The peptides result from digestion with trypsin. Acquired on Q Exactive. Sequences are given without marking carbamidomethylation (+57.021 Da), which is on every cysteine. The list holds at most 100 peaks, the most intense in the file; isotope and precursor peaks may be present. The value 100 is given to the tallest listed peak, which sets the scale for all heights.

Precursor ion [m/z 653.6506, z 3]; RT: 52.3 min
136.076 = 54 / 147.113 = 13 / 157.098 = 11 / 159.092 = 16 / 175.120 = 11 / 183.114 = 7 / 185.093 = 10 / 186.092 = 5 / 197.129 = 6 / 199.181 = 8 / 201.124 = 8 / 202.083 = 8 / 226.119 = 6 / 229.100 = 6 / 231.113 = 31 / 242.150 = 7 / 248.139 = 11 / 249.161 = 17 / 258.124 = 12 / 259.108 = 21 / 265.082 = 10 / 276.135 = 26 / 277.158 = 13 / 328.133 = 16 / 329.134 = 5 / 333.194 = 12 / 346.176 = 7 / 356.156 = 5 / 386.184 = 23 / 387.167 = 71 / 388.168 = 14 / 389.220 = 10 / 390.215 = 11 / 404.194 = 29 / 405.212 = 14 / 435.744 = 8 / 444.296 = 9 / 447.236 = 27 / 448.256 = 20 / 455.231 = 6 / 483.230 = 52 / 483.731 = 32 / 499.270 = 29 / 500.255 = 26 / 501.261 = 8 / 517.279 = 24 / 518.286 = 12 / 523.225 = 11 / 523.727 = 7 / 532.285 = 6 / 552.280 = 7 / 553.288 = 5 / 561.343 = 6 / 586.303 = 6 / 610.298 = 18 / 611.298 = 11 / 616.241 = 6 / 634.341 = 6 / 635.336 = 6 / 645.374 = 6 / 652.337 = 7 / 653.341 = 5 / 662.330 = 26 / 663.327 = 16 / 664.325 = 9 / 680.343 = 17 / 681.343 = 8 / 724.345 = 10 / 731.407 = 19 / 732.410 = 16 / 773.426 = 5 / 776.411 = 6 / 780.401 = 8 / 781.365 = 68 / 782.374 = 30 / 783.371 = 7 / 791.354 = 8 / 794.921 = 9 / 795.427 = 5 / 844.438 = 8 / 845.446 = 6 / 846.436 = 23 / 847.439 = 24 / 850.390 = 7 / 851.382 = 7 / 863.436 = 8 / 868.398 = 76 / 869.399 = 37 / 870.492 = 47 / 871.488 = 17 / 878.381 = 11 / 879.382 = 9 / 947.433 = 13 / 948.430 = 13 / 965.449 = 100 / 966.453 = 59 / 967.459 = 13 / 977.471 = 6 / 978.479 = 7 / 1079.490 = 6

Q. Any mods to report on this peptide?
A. No, none to report.

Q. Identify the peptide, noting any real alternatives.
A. QFQLYLSNPSGNYGGWK
Confidence: 99%

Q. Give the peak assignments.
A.
136.076	imm(Y)
147.113	y1
157.098	int(PS-CO)
159.092	imm(W)
183.114	int(LS-H2O)
185.093	int(PS)
201.124	int(LS)
202.083	int(SN)
242.150	int(QL)
248.139	a2
249.161	int(LY-CO)
258.124	b2-H2O
259.108	b2-NH3
276.135	b2
277.158	int(LY)
333.194	y2
356.156	int(NPSG)
386.184	b3-H2O
387.167	b3-NH3
388.168	b3-NH3 13C
389.220	int(FQL)
390.215	y3
404.194	b3
405.212	int(QLY)
447.236	y4
483.230	y9 2+
483.731	y9 2+ 13C
499.270	b4-H2O
500.255	b4-NH3
501.261	b4-NH3 13C
517.279	b4
518.286	b4 13C
552.280	int(FQLY)
553.288	int(FQLY) 13C
610.298	y5
611.298	y5 13C
662.330	b5-H2O
663.327	b5-H2O 13C
664.325	b5-H2O 13C2
680.343	b5
681.343	b5 13C
724.345	y6
781.365	y7
782.374	y7 13C
783.371	y7 13C2
850.390	y8-H2O
863.436	b7-NH3
868.398	y8
869.399	y8 13C
947.433	y9-H2O
948.430	y9-NH3
965.449	y9
966.453	y9 13C
967.459	y9 13C2
977.471	b8-NH3
978.479	b8-NH3 13C
1079.490	y10

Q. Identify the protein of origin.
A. Proteasome subunit beta (FUG_LOCUS541811, A0A4U9EVF7, Gibberella zeae), residues 151 to 167.